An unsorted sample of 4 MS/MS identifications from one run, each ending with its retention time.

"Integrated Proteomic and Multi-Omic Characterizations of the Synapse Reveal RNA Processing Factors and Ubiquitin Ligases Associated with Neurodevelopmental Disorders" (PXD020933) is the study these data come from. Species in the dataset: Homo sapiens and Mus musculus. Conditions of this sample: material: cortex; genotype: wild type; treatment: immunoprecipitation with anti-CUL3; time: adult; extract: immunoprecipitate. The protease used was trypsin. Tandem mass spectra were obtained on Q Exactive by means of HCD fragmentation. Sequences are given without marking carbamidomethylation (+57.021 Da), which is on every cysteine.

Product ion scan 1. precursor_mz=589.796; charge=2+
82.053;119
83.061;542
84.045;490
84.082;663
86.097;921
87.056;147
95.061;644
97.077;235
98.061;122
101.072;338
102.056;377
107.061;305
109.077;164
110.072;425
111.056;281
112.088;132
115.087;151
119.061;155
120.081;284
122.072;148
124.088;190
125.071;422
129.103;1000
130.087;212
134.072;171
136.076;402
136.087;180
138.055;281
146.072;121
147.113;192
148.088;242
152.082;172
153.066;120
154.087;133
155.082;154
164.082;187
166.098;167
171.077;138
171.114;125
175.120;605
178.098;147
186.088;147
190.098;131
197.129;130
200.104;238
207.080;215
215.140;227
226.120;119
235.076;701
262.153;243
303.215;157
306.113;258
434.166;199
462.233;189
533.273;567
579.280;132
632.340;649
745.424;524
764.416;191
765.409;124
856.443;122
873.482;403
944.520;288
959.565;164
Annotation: {"86.097": "L/I immonium", "235.076": "b2", "632.340": "y6", "175.120": "y1", "533.273": "y5", "745.424": "y7", "84.045": "E-H2O immonium", "873.482": "y8", "102.056": "E immonium", "101.072": "Q immonium", "944.520": "y9", "306.113": "b3", "262.153": "y2", "207.080": "a2", "462.233": "y4", "171.077": "b2-CH4SO", "112.088": "R-NH3 immonium"}
Plausible peptides:
#1 M(+15.99)SAQLVAAESR | confident
tR = 34.3 min

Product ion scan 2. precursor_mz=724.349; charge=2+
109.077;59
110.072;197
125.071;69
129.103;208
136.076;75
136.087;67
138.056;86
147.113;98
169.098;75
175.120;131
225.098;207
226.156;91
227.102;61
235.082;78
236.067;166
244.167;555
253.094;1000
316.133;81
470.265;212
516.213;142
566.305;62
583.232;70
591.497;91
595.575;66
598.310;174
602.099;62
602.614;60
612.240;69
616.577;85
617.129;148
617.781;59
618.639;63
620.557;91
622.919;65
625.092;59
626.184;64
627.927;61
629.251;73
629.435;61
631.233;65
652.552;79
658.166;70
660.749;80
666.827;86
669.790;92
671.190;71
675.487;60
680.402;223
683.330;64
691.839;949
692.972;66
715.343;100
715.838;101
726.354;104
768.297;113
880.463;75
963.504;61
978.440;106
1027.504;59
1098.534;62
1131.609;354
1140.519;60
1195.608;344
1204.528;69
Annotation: {"253.094": "b2", "244.167": "y2", "1131.609": "y11-CH4SO", "1195.608": "y11", "680.402": "y6", "470.265": "y4", "129.103": "y1-H2O", "225.098": "a2", "110.072": "H immonium", "598.310": "y11^2+", "516.213": "int PAM(+15.99)AE", "768.297": "b7", "978.440": "b9", "715.838": "p-NH3^2+", "715.343": "p-H2O^2+", "147.113": "y1", "226.156": "y2-H2O", "666.827": "y12^2+", "316.133": "int PAM(+15.99)", "235.082": "b2-H2O", "880.463": "y8", "169.098": "int PA", "1204.528": "b11", "1098.534": "y10", "566.305": "y11-CH4SO^2+", "227.102": "int EP", "1027.504": "y9"}
Plausible peptides:
#1 DHPAM(+15.99)AEPLPEPK | confident
tR = 37.9 min

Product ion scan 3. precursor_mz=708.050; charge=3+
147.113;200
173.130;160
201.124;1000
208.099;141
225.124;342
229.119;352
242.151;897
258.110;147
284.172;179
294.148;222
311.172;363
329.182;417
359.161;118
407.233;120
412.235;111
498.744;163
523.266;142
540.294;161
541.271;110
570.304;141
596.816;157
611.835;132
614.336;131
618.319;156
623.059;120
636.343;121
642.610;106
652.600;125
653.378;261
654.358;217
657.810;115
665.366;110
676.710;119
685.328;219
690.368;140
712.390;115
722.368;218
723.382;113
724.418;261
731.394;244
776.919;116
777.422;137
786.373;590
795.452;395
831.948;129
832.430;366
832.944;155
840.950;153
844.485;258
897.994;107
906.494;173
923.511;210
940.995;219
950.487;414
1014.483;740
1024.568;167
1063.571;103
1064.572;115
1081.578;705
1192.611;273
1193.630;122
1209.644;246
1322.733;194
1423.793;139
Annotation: {"201.124": "int SI", "242.151": "b2", "1081.578": "y10", "329.182": "b3", "795.452": "y7", "832.430": "y15-NH3^2+", "311.172": "b3-H2O", "225.124": "b2-NH3", "1192.611": "y11-NH3", "653.378": "y5", "724.418": "y6", "1209.644": "y11", "940.995": "y17^2+", "923.511": "y8", "147.113": "y1", "1322.733": "y12", "284.172": "y2", "906.494": "y8-NH3", "1024.568": "y9", "540.294": "y4", "173.130": "int SI-CO", "596.816": "y11-NH3^2+", "840.950": "y15^2+", "258.110": "int QE", "523.266": "y4-NH3", "1423.793": "y13", "777.422": "y14^2+ M+1", "831.948": "y15-H2O^2+", "636.343": "y5-NH3", "359.161": "int QET", "776.919": "y14^2+", "712.390": "y13^2+", "1064.572": "y10-NH3", "412.235": "y3", "1063.571": "y10-H2O"}
Plausible peptides:
#1 LQSIQETLQGTQAALQQHK | confident
tR = 69.0 min

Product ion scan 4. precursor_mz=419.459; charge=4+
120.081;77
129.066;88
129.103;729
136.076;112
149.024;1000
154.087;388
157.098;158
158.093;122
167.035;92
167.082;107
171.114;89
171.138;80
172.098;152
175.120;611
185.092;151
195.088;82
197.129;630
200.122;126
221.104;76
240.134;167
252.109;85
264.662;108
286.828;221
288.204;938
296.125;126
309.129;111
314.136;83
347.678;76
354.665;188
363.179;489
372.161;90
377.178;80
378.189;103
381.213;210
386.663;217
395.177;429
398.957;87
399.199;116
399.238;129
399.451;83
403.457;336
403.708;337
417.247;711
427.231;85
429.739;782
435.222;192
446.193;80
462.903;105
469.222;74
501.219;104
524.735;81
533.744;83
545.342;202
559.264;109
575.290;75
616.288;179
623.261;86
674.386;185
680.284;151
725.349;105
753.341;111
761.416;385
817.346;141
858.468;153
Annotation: {"288.204": "y2", "429.739": "y7^2+", "417.247": "y3", "197.129": "a2", "175.120": "y1", "761.416": "y6", "403.708": "p-CH4SO^4+ M+1", "403.457": "p-CH4SO^4+", "286.828": "y7^3+", "381.213": "y6^2+", "545.342": "y4", "435.222": "y11^3+", "674.386": "y5", "616.288": "b6-CH4SO", "157.098": "int PS-CO", "858.468": "y7", "185.092": "int PS", "680.284": "b6", "817.346": "b7", "399.238": "y3-H2O", "296.125": "int PSE-H2O", "200.122": "y3-H2O^2+", "158.093": "y1-NH3", "753.341": "b7-CH4SO", "309.129": "int HNG", "559.264": "b5-CH4SO", "264.662": "y4-NH3^2+", "167.082": "int PS-H2O", "501.219": "b9^2+", "372.161": "b3", "623.261": "b5", "252.109": "int HN", "314.136": "int PSE", "195.088": "int GH", "446.193": "int HNGH", "575.290": "y10-NH3^2+"}
Plausible peptides:
#1 (-17.03)-QLM(+15.99)HNGHPSEKEIR | confident
tR = 25.4 min